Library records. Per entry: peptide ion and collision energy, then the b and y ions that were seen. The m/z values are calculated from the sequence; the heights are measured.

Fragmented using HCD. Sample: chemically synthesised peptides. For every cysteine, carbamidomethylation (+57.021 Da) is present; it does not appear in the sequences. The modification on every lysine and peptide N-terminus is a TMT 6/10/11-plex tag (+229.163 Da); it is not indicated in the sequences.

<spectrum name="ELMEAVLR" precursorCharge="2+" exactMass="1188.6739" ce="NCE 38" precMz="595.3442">
<mz_values>175.119 288.203 359.213 387.271 458.309 472.297 587.351 603.337 718.392 732.380 803.417 831.476 902.485 1015.570</mz_values>
<intensity_values>999 70 370 30 330 210 80 210 90 430 549 180 260 60</intensity_values>
<ion>"y1" "y2" "b1" "y3" "y4" "b2" "y5" "b3" "y6" "b4" "b5" "y7" "b6" "b7"</ion>
</spectrum>

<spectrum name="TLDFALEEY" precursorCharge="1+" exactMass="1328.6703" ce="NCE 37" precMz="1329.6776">
<mz_values>331.218 444.302 559.329 706.397 777.434 890.518 1019.561 1148.604</mz_values>
<intensity_values>200 100 999 420 420 140 100 20</intensity_values>
<ion>"b1" "b2" "b3" "b4" "b5" "b6" "b7" "b8"</ion>
</spectrum>

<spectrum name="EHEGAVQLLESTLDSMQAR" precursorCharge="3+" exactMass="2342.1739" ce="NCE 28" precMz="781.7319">
<mz_values>374.215 377.190 426.724 490.754 505.255 547.296 592.287 603.838 668.359 707.314 711.875 753.373 762.399 820.398 852.441 876.454 921.446 980.500 1008.478 1093.584 1137.521 1250.604 1363.689</mz_values>
<intensity_values>50 180 150 999 50 829 110 250 380 240 60 200 40 200 200 80 200 100 270 40 360 220 60</intensity_values>
<ion>"y3" "b5^2+" "b6^2+" "b7^2+" "y4" "b8^2+" "y5" "b9^2+" "b10^2+" "y6" "b11^2+" "b5" "b12^2+" "y7" "b6" "b14^2+" "y8" "b7" "y9" "b8" "y10" "y11" "y12"</ion>
</spectrum>

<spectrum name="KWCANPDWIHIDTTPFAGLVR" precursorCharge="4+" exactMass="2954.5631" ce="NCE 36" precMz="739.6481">
<mz_values>175.119 294.218 380.229 387.257 444.293 467.273 502.791 515.330 559.813 580.974 589.645 608.339 627.340 662.398 663.862 665.682 665.853 699.364 720.404 733.047 758.892 815.434 857.107 860.499 883.964 919.483 961.547 1004.575 1076.573 1118.618 1189.658 1326.716 1330.698</mz_values>
<intensity_values>90 20 20 10 30 30 40 40 200 10 120 20 30 40 70 130 999 30 20 10 500 370 10 80 30 10 200 10 400 40 250 80 20</intensity_values>
<ion>"y1" "b1^2+" "y7^2+" "b2^2+" "y4" "b3^2+" "b4^2+" "y5" "b5^2+" "y15^3+" "b10^3+" "b6^2+" "b11^3+" "y6" "y12^2+" "b12^3+" "b7^2+" "b13^3+" "y13^2+" "b14^3+" "b8^2+" "b9^2+" "b18^3+" "y8" "b10^2+" "y16^2+" "y9" "b4" "y10" "b5" "y11" "y12" "b7"</ion>
</spectrum>

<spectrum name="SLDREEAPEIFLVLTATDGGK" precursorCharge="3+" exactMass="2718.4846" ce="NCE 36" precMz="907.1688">
<mz_values>317.202 376.276 415.732 433.297 480.253 490.319 515.772 545.313 564.298 605.346 628.820 685.362 706.393 758.896 777.430 815.438 830.457 864.972 878.478 921.514 959.500 972.038 991.562 1030.537 1090.631 1115.594 1203.715 1256.632 1350.783 1369.716 1516.785 1629.869 1728.937</mz_values>
<intensity_values>10 80 10 70 40 440 30 50 30 200 400 450 340 999 320 929 10 430 410 100 40 30 290 50 120 10 30 100 20 70 60 40 20</intensity_values>
<ion>"b1" "y1" "b5^2+" "y2" "b6^2+" "y3" "b7^2+" "b3" "b8^2+" "y4" "b9^2+" "b10^2+" "y5" "b11^2+" "y6" "b12^2+" "b5" "b13^2+" "y7" "b14^2+" "b6" "b15^2+" "y8" "b7" "y9" "b18^2+" "y10" "b9" "y11" "b10" "b11" "b12" "b13"</ion>
</spectrum>

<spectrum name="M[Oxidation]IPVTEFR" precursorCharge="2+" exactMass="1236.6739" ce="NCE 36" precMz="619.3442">
<mz_values>175.119 322.187 377.206 490.290 587.342 748.399 861.483 916.501</mz_values>
<intensity_values>50 150 30 20 999 60 20 10</intensity_values>
<ion>"y1" "y2" "b1" "b2" "b3" "y6" "y7" "b6"</ion>
</spectrum>

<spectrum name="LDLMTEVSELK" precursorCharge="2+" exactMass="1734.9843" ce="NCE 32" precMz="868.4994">
<mz_values>343.254 376.276 458.281 489.360 571.365 618.402 702.406 705.434 803.453 804.503 932.496 933.545 1031.564 1034.593 1118.596 1165.634 1247.639 1278.718 1360.723 1393.745</mz_values>
<intensity_values>310 539 999 410 390 150 370 420 180 300 380 250 300 350 110 270 220 370 160 240</intensity_values>
<ion>"b1" "y1" "b2" "y2" "b3" "y3" "b4" "y4" "b5" "y5" "b6" "y6" "b7" "y7" "b8" "y8" "b9" "y9" "b10" "y10"</ion>
</spectrum>

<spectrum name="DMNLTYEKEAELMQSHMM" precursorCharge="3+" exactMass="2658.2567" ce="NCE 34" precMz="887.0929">
<mz_values>150.058 281.099 345.197 418.158 476.238 505.190 590.281 633.248 703.365 727.392 791.913 804.412 827.432 891.953 948.495 967.476 1014.015 1078.044 1096.518 1121.560</mz_values>
<intensity_values>20 80 130 210 50 80 130 30 130 170 250 130 230 999 829 40 500 500 50 370</intensity_values>
<ion>"y1" "y2" "b1" "y3" "b2" "y4" "b3" "y5" "b4" "b8^2+" "b9^2+" "b5" "b10^2+" "b11^2+" "b12^2+" "b6" "b13^2+" "b14^2+" "b7" "b15^2+"</ion>
</spectrum>

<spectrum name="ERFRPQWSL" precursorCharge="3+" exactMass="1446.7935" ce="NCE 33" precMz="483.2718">
<mz_values>132.102 219.134 258.161 359.213 405.213 409.745 458.272 522.301 545.301 615.341 630.325 658.857 933.494</mz_values>
<intensity_values>966 999 451 161 97 515 451 741 290 387 161 451 129</intensity_values>
<ion>"y1" "y2" "b2^2+" "b1" "y3" "b4^2+" "b5^2+" "b6^2+" "y8^2+" "b7^2+" "y5" "b8^2+" "y7"</ion>
</spectrum>

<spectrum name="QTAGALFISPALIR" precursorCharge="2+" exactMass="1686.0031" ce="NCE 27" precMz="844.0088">
<mz_values>175.119 288.203 358.229 459.276 530.314 569.377 587.335 656.409 658.372 769.493 771.456 916.561 918.525 1029.646 1031.609 1118.641 1157.704 1228.741 1329.789 1399.815 1512.899</mz_values>
<intensity_values>539 60 999 519 519 230 170 380 410 270 589 440 340 240 410 310 300 290 440 80 130</intensity_values>
<ion>"y1" "y2" "b1" "b2" "b3" "y5" "b4" "y6" "b5" "y7" "b6" "y8" "b7" "y9" "b8" "b9" "y11" "y12" "y13" "b12" "b13"</ion>
</spectrum>